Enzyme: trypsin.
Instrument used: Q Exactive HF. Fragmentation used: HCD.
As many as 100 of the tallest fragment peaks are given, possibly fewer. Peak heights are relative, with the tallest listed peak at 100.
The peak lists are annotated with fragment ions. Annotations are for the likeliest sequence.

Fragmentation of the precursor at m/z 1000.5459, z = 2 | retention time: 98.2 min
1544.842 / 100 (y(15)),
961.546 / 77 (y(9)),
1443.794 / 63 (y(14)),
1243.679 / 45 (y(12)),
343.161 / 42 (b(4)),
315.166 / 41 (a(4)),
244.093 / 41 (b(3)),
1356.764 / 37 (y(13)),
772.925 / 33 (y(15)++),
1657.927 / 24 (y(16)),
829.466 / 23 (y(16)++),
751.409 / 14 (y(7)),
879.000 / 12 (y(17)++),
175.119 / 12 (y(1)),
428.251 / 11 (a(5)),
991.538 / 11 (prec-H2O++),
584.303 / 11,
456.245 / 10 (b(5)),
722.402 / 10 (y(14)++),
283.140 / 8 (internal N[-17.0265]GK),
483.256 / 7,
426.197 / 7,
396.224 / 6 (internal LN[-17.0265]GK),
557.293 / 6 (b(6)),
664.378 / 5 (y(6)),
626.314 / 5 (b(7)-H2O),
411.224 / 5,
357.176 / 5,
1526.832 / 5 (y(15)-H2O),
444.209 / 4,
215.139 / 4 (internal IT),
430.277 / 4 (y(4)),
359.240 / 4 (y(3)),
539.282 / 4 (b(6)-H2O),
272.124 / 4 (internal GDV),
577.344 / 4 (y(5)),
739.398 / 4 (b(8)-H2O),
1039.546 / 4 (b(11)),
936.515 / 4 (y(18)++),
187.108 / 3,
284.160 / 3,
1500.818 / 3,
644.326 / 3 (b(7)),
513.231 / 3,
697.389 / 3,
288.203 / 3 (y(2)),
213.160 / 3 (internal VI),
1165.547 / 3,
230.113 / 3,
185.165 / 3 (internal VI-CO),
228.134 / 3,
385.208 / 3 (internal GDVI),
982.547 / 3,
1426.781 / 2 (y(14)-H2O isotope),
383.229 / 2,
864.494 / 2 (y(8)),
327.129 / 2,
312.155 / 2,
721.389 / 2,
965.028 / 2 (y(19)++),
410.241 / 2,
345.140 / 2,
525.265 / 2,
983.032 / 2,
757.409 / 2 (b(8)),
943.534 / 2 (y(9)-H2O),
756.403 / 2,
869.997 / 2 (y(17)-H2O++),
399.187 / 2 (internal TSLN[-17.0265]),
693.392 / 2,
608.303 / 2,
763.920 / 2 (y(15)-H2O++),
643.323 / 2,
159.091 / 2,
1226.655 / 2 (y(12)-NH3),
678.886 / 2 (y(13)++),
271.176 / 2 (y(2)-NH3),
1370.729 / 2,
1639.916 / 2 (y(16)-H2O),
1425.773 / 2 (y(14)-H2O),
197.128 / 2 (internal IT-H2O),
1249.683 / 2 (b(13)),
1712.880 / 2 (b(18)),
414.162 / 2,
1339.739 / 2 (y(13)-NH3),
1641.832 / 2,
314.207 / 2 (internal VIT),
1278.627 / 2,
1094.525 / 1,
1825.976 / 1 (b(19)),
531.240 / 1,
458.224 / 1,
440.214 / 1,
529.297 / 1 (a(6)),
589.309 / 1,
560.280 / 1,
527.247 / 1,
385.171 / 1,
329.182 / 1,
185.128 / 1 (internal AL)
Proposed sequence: AGDVITSLN[-17.0265]GKPISSFAALR
Est. probability: 0.75
Other possibilities: none found
Observed mass: 1999.077 Da